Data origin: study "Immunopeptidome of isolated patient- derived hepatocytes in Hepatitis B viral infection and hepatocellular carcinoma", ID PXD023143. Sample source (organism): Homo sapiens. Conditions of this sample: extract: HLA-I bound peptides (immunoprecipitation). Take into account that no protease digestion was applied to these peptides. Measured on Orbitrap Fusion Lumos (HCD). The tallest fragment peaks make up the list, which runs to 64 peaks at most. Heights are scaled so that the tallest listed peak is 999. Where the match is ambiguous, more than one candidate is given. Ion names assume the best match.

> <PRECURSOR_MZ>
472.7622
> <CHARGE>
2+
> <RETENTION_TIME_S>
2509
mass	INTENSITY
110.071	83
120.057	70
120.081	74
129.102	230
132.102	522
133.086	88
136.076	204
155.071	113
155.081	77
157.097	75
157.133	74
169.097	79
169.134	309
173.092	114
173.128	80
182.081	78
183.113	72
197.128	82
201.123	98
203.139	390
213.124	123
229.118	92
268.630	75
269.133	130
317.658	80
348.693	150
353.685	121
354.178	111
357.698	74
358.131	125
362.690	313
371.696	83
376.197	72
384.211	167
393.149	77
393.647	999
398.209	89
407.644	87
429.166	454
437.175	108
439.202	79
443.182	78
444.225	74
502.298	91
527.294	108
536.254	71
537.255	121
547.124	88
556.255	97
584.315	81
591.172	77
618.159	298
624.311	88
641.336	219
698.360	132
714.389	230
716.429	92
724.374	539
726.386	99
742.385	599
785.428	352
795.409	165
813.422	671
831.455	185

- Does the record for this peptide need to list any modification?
  No, none.

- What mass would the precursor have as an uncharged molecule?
  Neutral mass = 2 × (m/z − 1.00728) = 943.510 Da.

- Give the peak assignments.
  132.10 -> y1 | 203.14 -> y2 | 362.69 -> b7-18(2+) | 371.70 -> b7(2+) | 398.21 -> b8-18(2+) | 527.29 -> b4 | 584.32 -> b5 | 624.31 -> b6-17 | 641.34 -> b6 | 714.39 -> a7 | 724.37 -> b7-18 | 742.39 -> b7 | 785.43 -> a8 | 795.41 -> b8-18 | 813.42 -> b8

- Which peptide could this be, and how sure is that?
  QRELGGTAL
Certainty: confident

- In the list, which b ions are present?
  b4, b5, b6, b7 and b8.

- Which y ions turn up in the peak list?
  y1 and y2.

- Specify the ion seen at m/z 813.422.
  The ion b8 gives the peak at m/z 813.422; it corresponds to the first 8 residues (QRELGGTA), charge 1+.

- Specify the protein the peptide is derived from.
  Zinc finger protein 335 (ZNF335, Q9H4Z2), residues 805 to 813.